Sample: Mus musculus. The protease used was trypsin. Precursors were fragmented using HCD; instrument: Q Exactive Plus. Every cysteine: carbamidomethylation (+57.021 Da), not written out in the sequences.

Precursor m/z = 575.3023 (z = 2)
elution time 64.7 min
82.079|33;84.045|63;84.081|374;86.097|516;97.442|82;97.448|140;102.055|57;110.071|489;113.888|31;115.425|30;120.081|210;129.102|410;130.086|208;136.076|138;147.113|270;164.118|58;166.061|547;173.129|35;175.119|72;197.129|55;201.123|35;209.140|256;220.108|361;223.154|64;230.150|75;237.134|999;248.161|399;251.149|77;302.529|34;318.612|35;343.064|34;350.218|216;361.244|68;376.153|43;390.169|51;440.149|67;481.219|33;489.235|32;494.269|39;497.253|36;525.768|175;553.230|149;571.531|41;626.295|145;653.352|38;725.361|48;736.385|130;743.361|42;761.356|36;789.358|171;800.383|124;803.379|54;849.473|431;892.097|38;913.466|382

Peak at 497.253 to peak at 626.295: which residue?
The gap is 129.042, which matches glutamate (E), residue mass 129.043.

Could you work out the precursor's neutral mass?
It comes to 1148.590 Da, via (m/z − 1.00728) × 2.

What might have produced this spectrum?
#1 VHLM(ox)EYITK - 99%

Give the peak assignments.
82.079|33 n/a;84.045|63 immonium E-H2O;84.081|374 immonium K-NH3;86.097|516 immonium L/I;97.442|82 n/a;97.448|140 n/a;102.055|57 immonium E;110.071|489 immonium H;113.888|31 n/a;115.425|30 n/a;120.081|210 n/a;129.102|410 y1-H2O;130.086|208 y1-NH3;136.076|138 immonium Y;147.113|270 y1;164.118|58 n/a;166.061|547 n/a;173.129|35 n/a;175.119|72 n/a;197.129|55 n/a;201.123|35 n/a;209.140|256 a2;220.108|361 n/a;223.154|64 internal-HL-CO;230.150|75 y2-H2O;237.134|999 b2;248.161|399 y2;251.149|77 internal-HL;302.529|34 n/a;318.612|35 n/a;343.064|34 n/a;350.218|216 b3;361.244|68 y3;376.153|43 n/a;390.169|51 internal-LM(ox)E;440.149|67 internal-M(ox)EY;481.219|33 n/a;489.235|32 n/a;494.269|39 n/a;497.253|36 b4;525.768|175 y8 2+;553.230|149 internal-LM(ox)EY;571.531|41 n/a;626.295|145 b5;653.352|38 y5;725.361|48 b6-CH4SO;736.385|130 y6-CH4SO;743.361|42 n/a;761.356|36 n/a;789.358|171 b6;800.383|124 y6;803.379|54 n/a;849.473|431 y7-CH4SO;892.097|38 n/a;913.466|382 y7

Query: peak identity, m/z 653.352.
Ion y5 is the peak at m/z 653.352: the last 5 residues (EYITK), charge 1+.

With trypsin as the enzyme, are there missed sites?
No missed sites.